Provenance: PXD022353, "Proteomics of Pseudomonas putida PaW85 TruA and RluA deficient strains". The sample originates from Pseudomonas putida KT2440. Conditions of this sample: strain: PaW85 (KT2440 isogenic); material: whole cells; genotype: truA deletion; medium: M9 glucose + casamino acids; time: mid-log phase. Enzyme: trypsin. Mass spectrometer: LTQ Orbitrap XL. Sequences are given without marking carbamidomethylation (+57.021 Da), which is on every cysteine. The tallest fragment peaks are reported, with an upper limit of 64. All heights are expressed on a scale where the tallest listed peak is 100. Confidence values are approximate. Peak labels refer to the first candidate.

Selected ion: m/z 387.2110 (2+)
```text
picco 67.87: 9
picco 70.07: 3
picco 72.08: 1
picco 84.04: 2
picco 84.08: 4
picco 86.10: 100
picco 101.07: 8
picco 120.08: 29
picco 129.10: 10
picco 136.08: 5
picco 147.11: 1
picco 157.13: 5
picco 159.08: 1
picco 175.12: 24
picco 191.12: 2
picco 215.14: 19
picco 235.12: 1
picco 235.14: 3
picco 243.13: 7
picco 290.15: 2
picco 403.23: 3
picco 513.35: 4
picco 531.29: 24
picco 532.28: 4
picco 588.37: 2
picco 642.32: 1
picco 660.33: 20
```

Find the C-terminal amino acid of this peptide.
Arginine, i.e. R.

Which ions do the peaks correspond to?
{"Imm-E-H2O": 84.04, "Imm-L/I": 86.10, "y1": 175.12, "a2": 215.14, "b2": 243.13, "y2": 290.15, "y3": 403.23, "y5": 531.29, "y6-H2O": 642.32, "y6": 660.33}

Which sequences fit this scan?
  LEGAIDR, probability 95%

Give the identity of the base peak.
The identity of the m/z 86.10 peak is Imm-L/I: the immonium ion of leucine or isoleucine.

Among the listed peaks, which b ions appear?
b2.